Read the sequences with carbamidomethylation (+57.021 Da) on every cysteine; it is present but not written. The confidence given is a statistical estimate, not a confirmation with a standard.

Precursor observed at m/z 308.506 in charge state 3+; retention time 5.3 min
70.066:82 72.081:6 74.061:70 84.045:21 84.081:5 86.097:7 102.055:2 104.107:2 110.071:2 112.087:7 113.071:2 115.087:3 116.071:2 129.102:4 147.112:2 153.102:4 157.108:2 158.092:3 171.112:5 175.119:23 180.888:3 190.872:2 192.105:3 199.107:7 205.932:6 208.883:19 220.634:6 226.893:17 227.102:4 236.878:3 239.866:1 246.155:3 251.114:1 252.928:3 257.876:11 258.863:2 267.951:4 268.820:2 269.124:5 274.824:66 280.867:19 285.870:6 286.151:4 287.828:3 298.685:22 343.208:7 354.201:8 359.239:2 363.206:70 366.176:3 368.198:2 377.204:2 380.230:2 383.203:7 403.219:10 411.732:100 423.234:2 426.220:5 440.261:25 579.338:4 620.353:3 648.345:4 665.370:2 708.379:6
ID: TPERPPAR (99%)
Modifications: none; Chemical formula: C39H66N14O12; Matched intensity: 77%; Bonds covered: 7 of 7; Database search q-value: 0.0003; Species: Mus musculus; Measured neutral mass: 922.496 Da; Residues whose order the peaks leave open: none
What each peak is:
Imm-P: 70.07
a1: 74.06
Imm-E-H2O: 84.05
Imm-E: 102.06
Imm-R-NH3: 112.09
y1-H2O: 157.11
y1-NH3: 158.09
a2: 171.11
y1: 175.12
b2: 199.11
y4²⁺: 220.63
PE internal: 227.10
y2: 246.16
y7³⁺: 274.82
ER internal: 286.15
y5²⁺: 298.69
y3: 343.21
y6-H2O²⁺: 354.20
y6²⁺: 363.21
PER internal: 383.20
y7-NH3²⁺: 403.22
y7²⁺: 411.73
y4-NH3: 423.23
y4: 440.26
y5-NH3: 579.34
PERPPA internal: 648.35
y6-NH3: 708.38

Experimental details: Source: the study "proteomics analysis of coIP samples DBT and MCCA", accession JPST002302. The specimen is from Mus musculus. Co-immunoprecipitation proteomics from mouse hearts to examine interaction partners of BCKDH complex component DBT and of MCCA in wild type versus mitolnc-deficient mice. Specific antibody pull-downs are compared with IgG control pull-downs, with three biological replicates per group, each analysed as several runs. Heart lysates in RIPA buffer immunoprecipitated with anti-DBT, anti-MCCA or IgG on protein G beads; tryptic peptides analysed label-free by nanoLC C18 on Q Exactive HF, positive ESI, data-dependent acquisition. The sample was digested using trypsin. Fragmentation | HCD.